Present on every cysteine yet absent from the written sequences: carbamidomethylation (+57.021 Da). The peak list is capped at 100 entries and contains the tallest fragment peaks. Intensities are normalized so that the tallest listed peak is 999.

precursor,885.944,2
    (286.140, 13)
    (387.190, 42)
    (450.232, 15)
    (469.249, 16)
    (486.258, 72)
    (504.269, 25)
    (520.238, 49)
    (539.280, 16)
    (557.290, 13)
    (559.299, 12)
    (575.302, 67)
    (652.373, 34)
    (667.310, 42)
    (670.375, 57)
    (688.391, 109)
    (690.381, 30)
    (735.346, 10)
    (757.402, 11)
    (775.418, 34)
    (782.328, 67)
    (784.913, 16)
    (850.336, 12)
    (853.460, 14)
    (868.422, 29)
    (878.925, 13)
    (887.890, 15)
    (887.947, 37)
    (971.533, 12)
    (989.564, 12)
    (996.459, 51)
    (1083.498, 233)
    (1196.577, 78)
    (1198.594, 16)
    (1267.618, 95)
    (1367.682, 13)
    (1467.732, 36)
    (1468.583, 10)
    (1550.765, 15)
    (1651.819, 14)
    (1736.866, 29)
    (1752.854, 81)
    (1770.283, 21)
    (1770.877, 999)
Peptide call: TTTTVAISK(hib)DFTEDR, highly likely, 90%
Modified residues: hydroxyisobutyrylation on K9
Molecular formula: C75H123N19O30
Cleavages seen: 8 of 14
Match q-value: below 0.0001
Taxon: Mus musculus
Ion assignments:
- 520.238: y4
- 667.310: y5 +F
- 782.328: y6 +D
- 996.459: y7 +K(hib)
- 1083.498: y8 +S
- 1196.577: y9 +I
- 1267.618: y10 +A
- 1467.732: y12 +TV
- 504.269: b5
- 575.302: b6 +A
- 688.391: b7 +I
- 775.418: b8 +S
- 989.564: b9 +K(hib)
- 1550.765: y13-H2O
- 1651.819: y14-H2O
- 286.140: b3-H2O
- 387.190: b4-H2O
- 486.258: b5-H2O
- 557.290: b6-H2O
- 670.375: b7-H2O
- 757.402: b8-H2O
- 971.533: b9-H2O
- 1770.877: precursor

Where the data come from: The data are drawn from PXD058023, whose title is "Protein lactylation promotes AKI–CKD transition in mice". The analysed material came from Mus musculus. Sample conditions: material: kidney. Cleavage enzyme: trypsin. Instrument: timsTOF Pro. Fragment m/z values are singly charged equivalents where a charge could be assigned, and as recorded otherwise.